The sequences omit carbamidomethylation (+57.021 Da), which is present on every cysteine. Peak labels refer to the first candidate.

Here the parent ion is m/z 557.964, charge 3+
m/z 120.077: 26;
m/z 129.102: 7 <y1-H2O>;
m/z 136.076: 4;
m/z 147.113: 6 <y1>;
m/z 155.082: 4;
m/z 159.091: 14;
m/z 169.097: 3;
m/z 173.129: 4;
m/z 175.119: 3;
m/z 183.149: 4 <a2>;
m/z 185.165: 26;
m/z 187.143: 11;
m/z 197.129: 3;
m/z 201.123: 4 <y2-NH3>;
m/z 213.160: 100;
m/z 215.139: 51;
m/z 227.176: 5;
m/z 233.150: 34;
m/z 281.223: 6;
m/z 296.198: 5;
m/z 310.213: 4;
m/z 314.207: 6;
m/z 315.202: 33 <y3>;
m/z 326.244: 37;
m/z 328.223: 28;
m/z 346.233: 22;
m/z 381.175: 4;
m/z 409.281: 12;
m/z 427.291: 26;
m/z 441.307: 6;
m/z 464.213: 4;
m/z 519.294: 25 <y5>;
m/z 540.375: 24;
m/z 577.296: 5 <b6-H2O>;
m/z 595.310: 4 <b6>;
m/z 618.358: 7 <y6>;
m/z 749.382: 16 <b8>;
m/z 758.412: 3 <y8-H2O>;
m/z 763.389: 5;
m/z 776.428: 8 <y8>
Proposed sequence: LPGPETPGFGTVGFPAK (90%)
Elemental formula: C79H118N18O22; Cleavages seen: 7 of 16; Protein's organism: Sordaria macrospora; Residues whose order the peaks leave open: L1-T6, P7-G8, G10-T11, G13-F14, P15-A16

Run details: This one is from Sordaria macrospora. Sample conditions: strain: R19027 (wild type); genotype: wild type; genome: PRJNA391581; material: mycelium; time: 7 days; medium: BMM liquid medium; method: trypsin digestion, pH 8. Protein digestion was performed with trypsin.